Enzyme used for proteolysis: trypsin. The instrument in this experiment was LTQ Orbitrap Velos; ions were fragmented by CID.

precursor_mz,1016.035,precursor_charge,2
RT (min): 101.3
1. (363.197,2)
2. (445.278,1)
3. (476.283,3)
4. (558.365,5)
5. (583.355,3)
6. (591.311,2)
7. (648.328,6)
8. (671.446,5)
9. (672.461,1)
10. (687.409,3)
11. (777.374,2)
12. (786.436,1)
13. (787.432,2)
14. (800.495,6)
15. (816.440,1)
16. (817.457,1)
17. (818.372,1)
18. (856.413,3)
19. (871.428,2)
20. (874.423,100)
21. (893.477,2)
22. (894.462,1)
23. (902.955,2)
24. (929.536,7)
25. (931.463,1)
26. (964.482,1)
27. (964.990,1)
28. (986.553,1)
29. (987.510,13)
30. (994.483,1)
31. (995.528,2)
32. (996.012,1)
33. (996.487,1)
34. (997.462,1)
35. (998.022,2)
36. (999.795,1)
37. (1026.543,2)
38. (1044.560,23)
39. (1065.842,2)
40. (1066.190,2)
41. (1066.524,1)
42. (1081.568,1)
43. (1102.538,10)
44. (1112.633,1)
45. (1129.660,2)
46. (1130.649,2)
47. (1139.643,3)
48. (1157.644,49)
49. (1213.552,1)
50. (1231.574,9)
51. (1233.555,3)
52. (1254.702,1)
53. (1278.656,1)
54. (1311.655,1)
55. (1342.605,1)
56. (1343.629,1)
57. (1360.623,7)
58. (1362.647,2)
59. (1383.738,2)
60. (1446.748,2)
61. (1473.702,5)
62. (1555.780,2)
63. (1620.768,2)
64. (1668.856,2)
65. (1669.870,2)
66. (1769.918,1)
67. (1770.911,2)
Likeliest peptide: ILLAFLEEDLPEGDLTSR - 99%
PTMs: none
Formula: C91H147N21O31
Calculated mass: 2030.0572 Da
Explained intensity: 84%
Bond coverage: 14 of 17
Precursor neutral mass: 2030.055 Da
Residues whose order the peaks leave open: L3-A4, S17-R18
Ions assigned: {"363.197": "y3", "445.278": "internal LLAF", "476.283": "y4", "558.365": "b5", "591.311": "y5", "648.328": "y6", "671.446": "b6", "777.374": "y7", "800.495": "b7", "856.413": "y8-H2O", "874.423": "y8", "902.955": "y16++", "929.536": "b8", "987.510": "y9", "1026.543": "b9-H2O", "1044.560": "b9", "1102.538": "y10", "1139.643": "b10-H2O", "1157.644": "b10", "1213.552": "y11-H2O", "1231.574": "y11", "1254.702": "b11", "1342.605": "y12-H2O", "1360.623": "y12", "1383.738": "b12", "1473.702": "y13", "1555.780": "b14", "1620.768": "y14", "1668.856": "b15", "1669.870": "b15 13C", "1769.918": "b16", "1770.911": "b16 13C"}